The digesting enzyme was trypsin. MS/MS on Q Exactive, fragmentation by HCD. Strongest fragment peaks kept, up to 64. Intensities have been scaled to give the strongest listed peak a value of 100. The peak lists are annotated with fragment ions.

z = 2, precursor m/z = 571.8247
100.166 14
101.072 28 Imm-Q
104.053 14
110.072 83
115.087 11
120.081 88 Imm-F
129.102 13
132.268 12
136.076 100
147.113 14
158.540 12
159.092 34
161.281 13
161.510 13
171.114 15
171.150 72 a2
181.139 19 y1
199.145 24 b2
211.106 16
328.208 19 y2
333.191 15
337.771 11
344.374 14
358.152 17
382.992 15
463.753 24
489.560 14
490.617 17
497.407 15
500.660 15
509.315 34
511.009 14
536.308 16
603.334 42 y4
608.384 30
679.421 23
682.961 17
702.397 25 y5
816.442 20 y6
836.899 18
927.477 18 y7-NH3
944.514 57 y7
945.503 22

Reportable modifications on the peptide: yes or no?
Yes. Reportable: a heavy SILAC label on R9.

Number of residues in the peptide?
A total of 9 residues.

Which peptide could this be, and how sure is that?
VVQNVFQFR[+6.0201]
Assignment confidence: very high

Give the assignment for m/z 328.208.
m/z 328.208 is due to y2, that is, the last 2 residues (FR), charge 1+.

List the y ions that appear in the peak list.
y1, y2, y4, y5, y6 and y7.

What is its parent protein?
Dimethyladenosine transferase 1, mitochondrial (TFB1M, Q8WVM0), residues 248 to 256.

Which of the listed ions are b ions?
b2.